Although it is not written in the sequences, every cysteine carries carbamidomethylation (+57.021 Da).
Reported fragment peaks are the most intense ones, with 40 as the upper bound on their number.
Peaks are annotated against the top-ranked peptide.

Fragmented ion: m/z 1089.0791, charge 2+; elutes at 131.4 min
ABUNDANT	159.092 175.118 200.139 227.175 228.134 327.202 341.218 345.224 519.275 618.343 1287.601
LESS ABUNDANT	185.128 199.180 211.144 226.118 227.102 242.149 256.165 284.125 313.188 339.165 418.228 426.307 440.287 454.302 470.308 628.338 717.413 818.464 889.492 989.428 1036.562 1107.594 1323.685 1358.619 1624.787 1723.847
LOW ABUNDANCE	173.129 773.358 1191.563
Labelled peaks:
- 418.228: y4
- 519.275: y5
- 618.343: y6
- 717.413: y7
- 818.464: y8
- 889.492: y9
- 1036.562: y10
- 1107.594: y11
- 1323.685: y13
- 1624.787: y15
- 1723.847: y16
- 227.175: b2
- 341.218: b3
- 454.302: b4
- 199.180: a2
- 426.307: a4
- 200.139: int(IN-CO)
- 228.134: int(IN)
- 327.202: int(NLV)
- 440.287: int(INLV)
- 159.092: immonium W
Peptide: LINLVDWSEAFATVVTAAEK, probability 99%
Modifications: none
Chemical formula: C100H157N23O31
Error: +0.9 ppm
Bond coverage: 13 of 19
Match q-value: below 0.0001
Source protein: Origin recognition complex subunit 3 (ORC3, Q9UBD5)
Species: Homo sapiens

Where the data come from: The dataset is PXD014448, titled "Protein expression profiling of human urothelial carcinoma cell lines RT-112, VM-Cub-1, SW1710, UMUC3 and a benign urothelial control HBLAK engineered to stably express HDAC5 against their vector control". The origin of the sample is Homo sapiens. Sample details: strain: UM-UC-3; material: cultured cells; genotype: empty vector control; health: urothelial carcinoma; medium: DMEM GlutaMAX with 10% fetal calf serum. Digested with trypsin. Instrument: Q Exactive (fragmentation by HCD).